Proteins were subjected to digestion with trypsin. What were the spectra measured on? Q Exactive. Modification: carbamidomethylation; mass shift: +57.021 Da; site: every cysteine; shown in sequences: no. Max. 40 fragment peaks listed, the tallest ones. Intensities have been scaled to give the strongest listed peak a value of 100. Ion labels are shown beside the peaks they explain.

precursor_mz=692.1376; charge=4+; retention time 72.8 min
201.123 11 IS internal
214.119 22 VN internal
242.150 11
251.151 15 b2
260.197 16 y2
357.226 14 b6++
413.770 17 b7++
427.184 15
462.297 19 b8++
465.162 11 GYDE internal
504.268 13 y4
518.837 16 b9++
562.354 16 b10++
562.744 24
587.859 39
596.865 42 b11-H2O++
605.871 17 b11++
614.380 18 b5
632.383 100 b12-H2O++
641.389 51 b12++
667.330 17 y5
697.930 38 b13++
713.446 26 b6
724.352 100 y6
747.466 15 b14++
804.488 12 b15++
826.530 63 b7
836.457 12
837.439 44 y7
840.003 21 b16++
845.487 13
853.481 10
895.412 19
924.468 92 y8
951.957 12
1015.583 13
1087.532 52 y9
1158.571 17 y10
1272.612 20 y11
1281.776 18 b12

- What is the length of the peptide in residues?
  25 residues in total.

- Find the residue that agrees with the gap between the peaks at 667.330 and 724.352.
  Subtraction gives 57.022, which matches the residue mass of glycine (G) (57.021).

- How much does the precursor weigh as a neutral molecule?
  Take the m/z, subtract 1.00728, multiply what remains by 4, and you get 2764.521 Da.

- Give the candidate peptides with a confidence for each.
  #1 LHILHVLPISSAIVNAYSLGYDEIK 0.99

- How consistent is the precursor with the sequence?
  The computed m/z is 692.1364; the error is therefore +1.8 ppm.

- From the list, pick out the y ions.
  y2, y4, y5, y6, y7, y8, y9, y10 and y11.